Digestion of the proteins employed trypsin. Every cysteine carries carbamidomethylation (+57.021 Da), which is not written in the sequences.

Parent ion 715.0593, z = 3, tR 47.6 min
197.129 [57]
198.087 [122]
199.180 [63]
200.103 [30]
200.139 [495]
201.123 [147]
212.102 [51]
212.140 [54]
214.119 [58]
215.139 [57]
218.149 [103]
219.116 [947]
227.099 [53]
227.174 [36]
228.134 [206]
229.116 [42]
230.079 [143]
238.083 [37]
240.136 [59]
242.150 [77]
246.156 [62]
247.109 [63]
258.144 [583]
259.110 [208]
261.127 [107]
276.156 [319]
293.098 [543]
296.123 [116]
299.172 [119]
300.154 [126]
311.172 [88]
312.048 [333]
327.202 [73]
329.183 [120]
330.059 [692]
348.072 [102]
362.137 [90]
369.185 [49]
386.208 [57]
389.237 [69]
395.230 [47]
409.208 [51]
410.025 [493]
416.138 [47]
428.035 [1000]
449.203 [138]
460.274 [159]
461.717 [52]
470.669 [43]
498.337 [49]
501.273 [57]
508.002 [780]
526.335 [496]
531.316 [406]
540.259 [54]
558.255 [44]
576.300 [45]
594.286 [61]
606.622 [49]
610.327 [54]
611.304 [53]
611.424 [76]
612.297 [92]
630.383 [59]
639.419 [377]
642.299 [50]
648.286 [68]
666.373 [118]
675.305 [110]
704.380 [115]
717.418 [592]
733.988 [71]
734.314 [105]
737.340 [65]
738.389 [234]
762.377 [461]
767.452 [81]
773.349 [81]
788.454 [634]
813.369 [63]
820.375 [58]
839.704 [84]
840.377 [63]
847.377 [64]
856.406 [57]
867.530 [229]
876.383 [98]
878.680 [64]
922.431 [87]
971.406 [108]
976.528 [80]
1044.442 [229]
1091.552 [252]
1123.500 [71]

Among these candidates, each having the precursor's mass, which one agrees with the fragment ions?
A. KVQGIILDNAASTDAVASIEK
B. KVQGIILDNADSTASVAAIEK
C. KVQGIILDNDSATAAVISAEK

B fits best.

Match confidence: 99%
Explained peaks: 276.156 y2, 389.237 y3, 460.274 y4, 531.316 y5, 630.383 y6, 717.418 y7, 788.454 y8, 976.528 y10, 1091.552 y11, 526.335 b5, 639.419 b6, 867.530 b8, 258.144 y2-H2O, 498.337 a5, 611.424 a6, 242.150 internal-VAA, 299.172 internal-QGI, 329.183 internal-ASVA, 416.138 internal-DNAD